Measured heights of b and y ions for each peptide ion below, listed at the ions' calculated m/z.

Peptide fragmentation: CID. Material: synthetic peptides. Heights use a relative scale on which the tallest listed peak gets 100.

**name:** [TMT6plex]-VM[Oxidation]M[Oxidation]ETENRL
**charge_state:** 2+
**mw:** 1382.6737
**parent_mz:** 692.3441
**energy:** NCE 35
      Product m/z RelativeIntensity             label
          402.246               100                y3
          626.797                50              b8++
          632.336                50                y5
          752.352                25                b4
          982.442                75                b6
END

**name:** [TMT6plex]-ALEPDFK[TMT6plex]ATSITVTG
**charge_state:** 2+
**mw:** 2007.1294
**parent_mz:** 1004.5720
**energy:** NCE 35
      Product m/z RelativeIntensity             label
          301.207                 3                b1
          414.291                 7                b2
          543.334                26                b3
          630.374                 6              b7++
          665.892                 7              b8++
          716.416                 6              b9++
          755.414                29                b5
          759.932                17             b10++
          816.474               100             b11++
          866.998                35             b12++
          902.482                 8                b6
          916.532                53             b13++
          967.056                32             b14++
         1106.662                 2                y9
         1253.730                19               y10
         1259.740                 2                b7
         1330.777                 2                b8
         1431.825                 1                b9
         1465.810                17               y12
         1594.853                 2               y13
         1707.937                 2               y14
END

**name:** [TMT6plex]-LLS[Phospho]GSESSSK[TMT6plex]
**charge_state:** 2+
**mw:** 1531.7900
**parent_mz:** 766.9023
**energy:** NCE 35
      Product m/z RelativeIntensity             label
          343.254                44                b1
          376.276                67                y1
          427.227                 1              y6++
          455.738                 4              y7++
          456.338                28                b2
          463.308                17                y2
          539.237                 6              y8++
          550.340                22                y3
          595.779                10              y9++
          637.372                44                y4
          680.358                16                b4
          853.446                16                y6
          896.433                10                b6
          910.468               100                y7
          983.465                 4                b7
         1070.497                 4                b8
         1077.466                10                y8
         1157.529                21                b9
         1190.550                 9                y9
END

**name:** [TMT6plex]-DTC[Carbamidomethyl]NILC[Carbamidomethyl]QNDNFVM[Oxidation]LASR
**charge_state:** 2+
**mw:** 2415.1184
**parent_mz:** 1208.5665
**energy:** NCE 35
      Product m/z RelativeIntensity             label
          720.318                50                b4
          833.402                67                b5
          946.487                83                b6
          953.487                67                y8
         1106.517                17                b7
         1182.557                33               y10
         1234.576                17                b8
         1463.646               100               b10
         1470.646                33               y12
         1583.730                17               y13
         1823.825                17               b13
END

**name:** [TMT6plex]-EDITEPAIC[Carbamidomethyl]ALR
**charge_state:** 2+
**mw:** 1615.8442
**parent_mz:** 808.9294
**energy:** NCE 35
      Product m/z RelativeIntensity             label
          359.240                18                y3
          465.247                 2              y8++
          474.240               100                b2
          515.771                 2              y9++
          519.271                 6                y4
          572.313                 2             y10++
          587.324                40                b3
          632.355                 4                y5
          688.371                26                b4
          703.392                 7                y6
          817.414                39                b5
          914.467                 3                b6
          929.487                12                y8
          985.504                18                b7
         1030.535                41                y9
         1098.588                29                b8
         1143.619                83               y10
         1258.646                28               y11
         1329.656                 6               b10
         1442.740                11               b11
END

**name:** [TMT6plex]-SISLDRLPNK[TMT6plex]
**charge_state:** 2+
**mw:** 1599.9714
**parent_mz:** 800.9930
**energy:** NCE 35
      Product m/z RelativeIntensity             label
          317.202                 8                b1
          376.276                14                y1
          428.782                36              y5++
          430.286                11                b2
          451.269                 1              b6++
          486.295                 2              y6++
          490.319                 4                y2
          517.318                 8                b3
          542.837                 1              y7++
          586.353                 6              y8++
          587.371                42                y3
          613.359                14              b9++
          630.402                 5                b4
          642.896                 3              y9++
          700.456                23                y4
          745.429               100                b5
          856.557                83                y5
          901.530                20                b6
          971.584                 9                y6
         1014.615                18                b7
         1084.668                 5                y7
         1111.667                 2                b8
         1171.700                16                y8
         1225.710                 9                b9
         1284.784                 8                y9
END

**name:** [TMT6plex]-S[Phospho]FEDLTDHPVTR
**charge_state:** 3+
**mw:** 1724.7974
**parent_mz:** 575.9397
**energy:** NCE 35
      Product m/z RelativeIntensity             label
          175.119                 3                y1
          236.648                 2              y4++
          276.167                 2                y2
          305.177                 9              y5++
          362.690                 2              y6++
          375.235                 3                y3
          397.169                 2                b1
          413.214                 4              y7++
          469.756                15              y8++
          472.288                42                y4
          527.270                31              y9++
          544.237               100                b2
          591.791                 2             y10++
          609.347                 9                y5
          627.766                 9              b8++
          665.325                 3             y11++
          673.280                 5                b3
          676.292                 8              b9++
          724.374                 5                y6
          725.826                 3             b10++
          776.350                11             b11++
          788.307                16                b4
          825.421                 4                y7
          901.391                 3                b5
         1117.465                 6                b7
END

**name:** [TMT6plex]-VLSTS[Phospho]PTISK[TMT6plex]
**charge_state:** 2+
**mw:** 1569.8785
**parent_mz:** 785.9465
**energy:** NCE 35
      Product m/z RelativeIntensity             label
          329.239                20                b1
          376.276                20                y1
          442.323                25                b2
          463.308                50                y2
          529.355                17                b3
          576.392                12                y3
          621.831                 1              y9++
          630.402                11                b4
          677.440                 6                y4
          774.492               100                y5
          797.401                 2                b5
          941.491                 4                y6
          995.501                 2                b7
         1042.538                 4                y7
         1108.585                 6                b8
         1129.570                 7                y8
         1195.617                 3                b9
         1242.654                 7                y9
END

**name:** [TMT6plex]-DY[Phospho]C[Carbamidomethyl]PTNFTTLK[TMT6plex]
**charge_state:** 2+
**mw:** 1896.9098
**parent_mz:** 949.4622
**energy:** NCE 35
      Product m/z RelativeIntensity             label
          345.197                27                b1
          376.276                87                y1
          489.360                37                y2
          588.227                22                b2
          590.407                48                y3
          655.852                 7              y9++
          691.455                56                y4
          748.257                53                b3
          777.367                 8             y10++
          838.524                44                y5
          845.310                 7                b4
          952.567                 5                y6
         1053.614                10                y7
         1060.401                44                b6
         1150.667               100                y8
         1207.469                41                b7
         1308.517                 6                b8
         1310.698                26                y9
         1409.565                 3                b9
         1522.649                15               b10
         1553.727                21               y10
END

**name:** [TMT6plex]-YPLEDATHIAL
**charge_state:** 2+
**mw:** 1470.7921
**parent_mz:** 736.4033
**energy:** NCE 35
      Product m/z RelativeIntensity             label
          393.234                 4                b1
          453.282                 2                y4
          578.795                87              b8++
          603.370                 1                b3
          625.367                 3                y6
          635.337               100              b9++
          670.856                91             b10++
          847.440                10                b5
          918.477                 5                b6
         1019.525                21                b7
         1079.573                 3               y10
         1156.584                 3                b8
END